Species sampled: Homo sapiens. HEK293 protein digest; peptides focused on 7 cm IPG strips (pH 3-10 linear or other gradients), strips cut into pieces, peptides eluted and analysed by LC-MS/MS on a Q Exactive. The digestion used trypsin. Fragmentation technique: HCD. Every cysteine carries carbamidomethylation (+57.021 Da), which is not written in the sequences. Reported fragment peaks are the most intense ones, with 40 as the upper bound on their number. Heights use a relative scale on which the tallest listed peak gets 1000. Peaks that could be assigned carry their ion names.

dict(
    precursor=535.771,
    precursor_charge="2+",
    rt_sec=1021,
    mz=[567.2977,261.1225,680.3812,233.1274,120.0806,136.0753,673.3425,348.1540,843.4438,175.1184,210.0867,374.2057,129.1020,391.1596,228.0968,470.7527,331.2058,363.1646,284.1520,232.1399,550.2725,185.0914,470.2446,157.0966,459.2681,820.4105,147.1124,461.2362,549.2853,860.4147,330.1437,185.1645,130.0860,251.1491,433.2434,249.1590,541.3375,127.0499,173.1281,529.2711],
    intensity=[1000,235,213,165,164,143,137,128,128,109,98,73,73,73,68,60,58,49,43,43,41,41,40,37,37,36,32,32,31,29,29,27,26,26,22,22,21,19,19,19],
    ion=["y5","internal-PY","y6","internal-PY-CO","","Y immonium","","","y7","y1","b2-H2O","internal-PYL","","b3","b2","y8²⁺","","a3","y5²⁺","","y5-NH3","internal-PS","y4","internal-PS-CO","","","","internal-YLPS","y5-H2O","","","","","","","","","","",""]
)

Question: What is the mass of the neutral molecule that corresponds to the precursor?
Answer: Evaluating 2 × (m/z − 1.00728) gives 1069.527 Da.

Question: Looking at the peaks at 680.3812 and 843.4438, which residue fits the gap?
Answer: gap=163.0626; residue=tyrosine (Y); residue mass=163.0633

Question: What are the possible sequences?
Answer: [Carbamyl]-SPYLPSAHR
Reliability: 99%

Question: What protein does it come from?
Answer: Tubulin gamma-2 chain (TUBG2, Q9NRH3), residues 364 to 372 (not unique: other genes encoding it, 1).